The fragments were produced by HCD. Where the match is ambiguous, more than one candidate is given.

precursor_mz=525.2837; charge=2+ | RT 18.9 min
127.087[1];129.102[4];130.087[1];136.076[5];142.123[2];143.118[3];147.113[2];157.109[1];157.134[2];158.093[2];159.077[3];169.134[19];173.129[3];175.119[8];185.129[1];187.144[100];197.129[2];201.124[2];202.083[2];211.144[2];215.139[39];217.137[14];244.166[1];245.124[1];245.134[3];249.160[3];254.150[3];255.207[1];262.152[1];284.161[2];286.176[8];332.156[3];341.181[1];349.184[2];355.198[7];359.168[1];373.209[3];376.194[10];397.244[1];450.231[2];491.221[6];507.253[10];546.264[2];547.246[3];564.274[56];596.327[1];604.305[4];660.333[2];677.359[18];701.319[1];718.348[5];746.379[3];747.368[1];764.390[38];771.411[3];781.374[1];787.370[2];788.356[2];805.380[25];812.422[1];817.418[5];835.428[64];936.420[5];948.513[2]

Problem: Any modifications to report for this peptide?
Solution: No, none to report.

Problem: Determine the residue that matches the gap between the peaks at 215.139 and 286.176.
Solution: The observed gap, 71.037, agrees with the residue mass of alanine (A), 71.037.

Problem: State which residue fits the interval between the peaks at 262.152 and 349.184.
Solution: The spacing of 87.032 matches serine (S), whose residue mass is 87.032.

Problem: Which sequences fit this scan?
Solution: TLASLGGTSSR [confident, 99%]

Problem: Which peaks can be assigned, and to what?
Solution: 157.109 (y_1-H2O), 157.134 (int(LA-CO)), 158.093 (y_1-NH3), 159.077 (int(AS)), 173.129 (int(SL-CO)), 175.119 (y_1), 185.129 (int(LA)), 187.144 (a_2), 197.129 (b_2-H2O), 201.124 (int(SL)), 215.139 (b_2), 245.124 (y_2-NH3), 262.152 (y_2), 286.176 (b_3), 332.156 (y_3-NH3), 349.184 (y_3), 355.198 (b_4-H2O), 373.209 (b_4), 450.231 (y_4), 507.253 (y_5), 546.264 (y_6-H2O), 547.246 (y_6-NH3), 564.274 (y_6), 660.333 (y_7-NH3), 677.359 (y_7), 746.379 (y_8-H2O), 747.368 (y_8-NH3), 764.390 (y_8), 817.418 (y_9-H2O), 835.428 (y_9), 948.513 (y_10)

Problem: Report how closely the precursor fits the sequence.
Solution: Error in ppm: +1.5 (calculated m/z 525.2829).